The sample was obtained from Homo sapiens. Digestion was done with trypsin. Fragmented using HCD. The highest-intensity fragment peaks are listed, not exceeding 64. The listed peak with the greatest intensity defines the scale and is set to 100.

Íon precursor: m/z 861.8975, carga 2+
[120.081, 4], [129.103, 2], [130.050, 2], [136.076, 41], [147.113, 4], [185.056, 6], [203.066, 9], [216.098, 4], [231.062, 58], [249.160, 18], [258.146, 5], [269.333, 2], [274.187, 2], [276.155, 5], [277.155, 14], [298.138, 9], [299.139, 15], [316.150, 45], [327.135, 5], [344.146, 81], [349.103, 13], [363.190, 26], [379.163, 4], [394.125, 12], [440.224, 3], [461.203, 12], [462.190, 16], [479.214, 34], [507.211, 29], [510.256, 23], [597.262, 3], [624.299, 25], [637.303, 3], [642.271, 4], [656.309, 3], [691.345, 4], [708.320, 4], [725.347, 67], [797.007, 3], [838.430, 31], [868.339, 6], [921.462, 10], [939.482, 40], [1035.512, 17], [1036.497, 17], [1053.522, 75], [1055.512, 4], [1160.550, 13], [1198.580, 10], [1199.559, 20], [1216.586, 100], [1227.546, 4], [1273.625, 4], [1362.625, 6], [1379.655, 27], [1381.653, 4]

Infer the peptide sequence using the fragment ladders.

Precursor record: m/z 861.8975 | charge 2+ | neutral mass 1721.780 Da.

y fragments, read from the C-terminus, starting with one water and one proton (19.018):
y1 147.113: +128.095 = K
y2 276.155: +129.042 = E
y3 363.190: +87.035 = S
y4 510.256: +147.066 = F
y5 624.299: +114.043 = N
y6 725.347: +101.048 = T
y7 838.430: +113.083 = L/I
y8 939.482: +101.052 = T
y9 1053.522: +114.040 = N
y10 1216.586: +163.064 = Y
y11 1379.655: +163.069 = Y
Step from the final y ion to the whole peptide (MH+): 343.13 = a gap of unknown composition

b series from the N-terminal end, starting value H+ (1.007):
b2 231.062: +230.055 = perhaps D + D
b3 344.146: +113.084 = L/I
b4 507.211: +163.065 = Y

Together the steps give <gap 230.055>LYYNTLTNFSEK, with each open stretch written as its mass. Leu and Ile weigh the same, so both are written L.

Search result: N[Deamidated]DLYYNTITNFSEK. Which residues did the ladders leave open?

230.055: N[Deamidated]D, 230.054 by calculation
Whole peptide: calculated 1721.778 Da, measured 1721.780.

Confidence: confident, 99%
Peak identities:
147.11: y1
276.16: y2
363.19: y3
510.26: y4
624.30: y5
725.35: y6
838.43: y7
939.48: y8
1053.52: y9
1216.59: y10
1379.66: y11
231.06: b2
344.15: b3
507.21: b4
129.10: y1-H2O
258.15: y2-H2O
708.32: y6-NH3
921.46: y8-H2O
1035.51: y9-H2O
1036.50: y9-NH3
1198.58: y10-H2O
1199.56: y10-NH3
1362.63: y11-NH3
868.34: b7-NH3
203.07: a2
316.15: a3
479.21: a4
216.10: internal NT
249.16: internal LY-CO
277.16: internal LY
299.14: internal YY-CO
327.14: internal YY
379.16: internal YNT
120.08: imm(F)
136.08: imm(Y)